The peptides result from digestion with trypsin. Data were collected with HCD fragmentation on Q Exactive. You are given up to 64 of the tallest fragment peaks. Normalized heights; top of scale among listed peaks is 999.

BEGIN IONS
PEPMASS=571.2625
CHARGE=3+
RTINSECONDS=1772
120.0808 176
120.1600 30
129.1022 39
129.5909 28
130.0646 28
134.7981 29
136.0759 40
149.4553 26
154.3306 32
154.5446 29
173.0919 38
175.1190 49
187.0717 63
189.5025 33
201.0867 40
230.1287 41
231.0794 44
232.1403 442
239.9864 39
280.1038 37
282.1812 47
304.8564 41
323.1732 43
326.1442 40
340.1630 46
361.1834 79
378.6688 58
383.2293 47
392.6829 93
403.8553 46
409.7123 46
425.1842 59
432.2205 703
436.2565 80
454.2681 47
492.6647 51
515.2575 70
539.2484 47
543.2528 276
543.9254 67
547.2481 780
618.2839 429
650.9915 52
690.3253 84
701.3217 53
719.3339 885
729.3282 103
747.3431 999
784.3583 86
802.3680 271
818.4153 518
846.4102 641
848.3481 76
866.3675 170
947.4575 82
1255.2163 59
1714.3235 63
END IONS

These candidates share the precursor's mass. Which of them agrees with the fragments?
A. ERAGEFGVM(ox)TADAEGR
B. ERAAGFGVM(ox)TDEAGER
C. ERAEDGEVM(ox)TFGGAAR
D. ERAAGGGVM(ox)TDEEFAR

Answer: A
b and y ions that find a matching peak: 12 for A, 3 for B, 1 for C and 1 for D.

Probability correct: 0.99
Fragment assignments: 747.3431 -> b7 | 719.3339 -> y7 | 547.2481 -> y5 | 432.2205 -> y4 | 846.4102 -> b8 | 818.4153 -> a8 | 232.1403 -> y2 | 618.2839 -> y6 | 543.2528 -> b5 | 802.3680 -> y8-CH4SO | 120.0808 -> F immonium | 866.3675 -> y8 | 729.3282 -> b7-H2O | 690.3253 -> b6 | 361.1834 -> y3 | 515.2575 -> a5 | 187.0717 -> GE internal | 701.3217 -> y7-H2O | 175.1190 -> y1 | 340.1630 -> b3-NH3 | 201.0867 -> AE internal | 173.0919 -> TA internal